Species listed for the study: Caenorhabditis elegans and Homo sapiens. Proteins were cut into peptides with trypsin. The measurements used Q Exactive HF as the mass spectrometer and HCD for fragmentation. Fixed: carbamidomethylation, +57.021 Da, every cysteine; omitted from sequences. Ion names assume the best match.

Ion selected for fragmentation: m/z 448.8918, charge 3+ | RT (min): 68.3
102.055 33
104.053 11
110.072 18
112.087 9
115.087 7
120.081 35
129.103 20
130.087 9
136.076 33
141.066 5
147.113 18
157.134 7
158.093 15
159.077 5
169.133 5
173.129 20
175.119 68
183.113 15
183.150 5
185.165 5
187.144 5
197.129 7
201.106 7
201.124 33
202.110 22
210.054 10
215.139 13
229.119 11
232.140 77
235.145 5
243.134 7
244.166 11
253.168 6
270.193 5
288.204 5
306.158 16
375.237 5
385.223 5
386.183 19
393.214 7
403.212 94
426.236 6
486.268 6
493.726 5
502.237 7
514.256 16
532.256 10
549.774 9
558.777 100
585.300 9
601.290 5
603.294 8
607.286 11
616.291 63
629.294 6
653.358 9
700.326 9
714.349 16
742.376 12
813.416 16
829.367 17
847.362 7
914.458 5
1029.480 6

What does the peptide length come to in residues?
The peptide has 11 residues.

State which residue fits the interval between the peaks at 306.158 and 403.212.
Subtraction gives 97.054, which matches the residue mass of proline (P) (97.053).

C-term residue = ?
Arginine, written R.

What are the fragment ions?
{"E immonium": 102.055, "M immonium": 104.053, "R-NH3 immonium": 112.087, "y1-NH3": 158.093, "y1": 175.119, "a2": 201.124, "y3²⁺": 202.110, "b2": 229.119, "internal LR": 270.193, "y2": 306.158, "y3-NH3": 386.183, "y3": 403.212, "y8-NH3²⁺": 493.726, "y8²⁺": 502.237, "y4": 532.256, "y9-H2O²⁺": 549.774, "y9²⁺": 558.777, "y5": 603.294, "y10-H2O²⁺": 607.286, "y10²⁺": 616.291, "b6": 742.376, "b7": 813.416, "y7": 847.362}

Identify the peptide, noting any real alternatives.
LDLRDEAEPMR - 99%

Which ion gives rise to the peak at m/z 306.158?
It is y2 at m/z 306.158: the last 2 residues (MR), charge 1+.

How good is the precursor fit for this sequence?
The deviation from the calculated m/z of 448.8907 is +2.4 ppm.

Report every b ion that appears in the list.
b2, b6 and b7.